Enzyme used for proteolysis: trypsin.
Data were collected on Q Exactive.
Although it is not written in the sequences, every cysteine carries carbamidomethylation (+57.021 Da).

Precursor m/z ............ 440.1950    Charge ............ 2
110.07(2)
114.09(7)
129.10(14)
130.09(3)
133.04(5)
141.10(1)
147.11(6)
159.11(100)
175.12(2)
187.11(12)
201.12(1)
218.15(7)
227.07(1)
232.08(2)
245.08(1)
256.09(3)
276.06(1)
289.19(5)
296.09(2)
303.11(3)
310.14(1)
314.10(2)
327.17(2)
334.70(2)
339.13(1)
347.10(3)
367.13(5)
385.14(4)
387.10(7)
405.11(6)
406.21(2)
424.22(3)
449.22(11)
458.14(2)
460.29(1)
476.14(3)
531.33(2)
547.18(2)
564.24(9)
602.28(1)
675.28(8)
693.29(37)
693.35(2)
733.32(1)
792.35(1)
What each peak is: y1-H2O 129.10 | y1-NH3 130.09 | immonium C(cam) 133.04 | y1 147.11 | a2 159.11 | b2 187.11 | y2-NH3 201.12 | y2 218.15 | internal-ED-H2O 227.07 | internal-CA 232.08 | internal-ED 245.08 | internal-DC 276.06 | y3 289.19 | internal-CAA 303.11 | internal-DCA 347.10 | internal-EDC-H2O 387.10 | internal-EDC 405.11 | y4 449.22 | internal-EDCA 476.14 | y5 564.24 | y6-H2O 675.28 | y6 693.29 | y7 792.35
Best match: SVEDCAAK
Certainty: probable
Error: -5.6 ppm | Matched intensity: 83% | Cleavages seen: 7 of 7 | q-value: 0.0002 | Measured neutral mass: 878.375 Da | Order not shown by the fragments: none